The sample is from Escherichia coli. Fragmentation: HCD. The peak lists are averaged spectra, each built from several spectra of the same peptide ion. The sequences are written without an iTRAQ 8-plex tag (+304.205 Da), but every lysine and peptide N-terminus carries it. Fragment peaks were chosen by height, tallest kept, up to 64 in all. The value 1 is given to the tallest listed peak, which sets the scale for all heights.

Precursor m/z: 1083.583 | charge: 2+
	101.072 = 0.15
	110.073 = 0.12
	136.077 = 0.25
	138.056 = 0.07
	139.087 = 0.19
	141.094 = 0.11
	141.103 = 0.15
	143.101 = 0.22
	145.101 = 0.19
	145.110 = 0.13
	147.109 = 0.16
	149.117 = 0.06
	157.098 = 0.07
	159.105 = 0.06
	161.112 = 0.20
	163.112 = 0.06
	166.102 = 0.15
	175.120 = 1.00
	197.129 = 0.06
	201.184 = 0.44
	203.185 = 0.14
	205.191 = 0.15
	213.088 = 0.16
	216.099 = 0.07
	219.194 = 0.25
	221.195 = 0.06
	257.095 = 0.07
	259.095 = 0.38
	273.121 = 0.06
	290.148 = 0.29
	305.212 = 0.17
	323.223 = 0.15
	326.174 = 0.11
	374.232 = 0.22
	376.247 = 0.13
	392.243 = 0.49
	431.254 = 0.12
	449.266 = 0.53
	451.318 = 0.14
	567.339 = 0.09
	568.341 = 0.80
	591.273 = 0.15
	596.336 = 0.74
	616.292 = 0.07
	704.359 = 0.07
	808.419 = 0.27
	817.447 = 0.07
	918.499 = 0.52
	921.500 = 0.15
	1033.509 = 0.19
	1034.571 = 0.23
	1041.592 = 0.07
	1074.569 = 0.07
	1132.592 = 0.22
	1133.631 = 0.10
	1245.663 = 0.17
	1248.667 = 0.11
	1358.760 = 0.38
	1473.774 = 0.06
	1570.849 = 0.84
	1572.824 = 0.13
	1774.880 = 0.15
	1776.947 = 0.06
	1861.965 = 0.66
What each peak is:
175.120 → y_1
290.148 → y_2
591.273 → y_5
704.359 → y_6
817.447 → y_7
918.499 → y_8
1033.509 → y_9
1132.592 → y_10
1245.663 → y_11
1358.760 → y_12
1473.774 → y_13
1570.849 → y_14
1774.880 → y_16
392.243 → b_1
449.266 → b_2
596.336 → b_3
808.419 → b_5
921.500 → b_6
1034.571 → b_7
1133.631 → b_8
1248.667 → b_9
273.121 → y_2-NH3
431.254 → b_2-H2O
568.341 → a_3
1074.569 → precursor-H2O++
213.088 → internal PD
326.174 → internal PDL
305.212 → intact tag
Peptide matches: {"SGFPDLLVDTLLATEDR": "near certain"}
Modifications: only the fixed ones | Bonds covered: 14 of 16 | Protein match: Penicillin-binding protein 1B (mrcB, P02919) | Organism: Escherichia coli | Order not shown by the fragments: A13-E15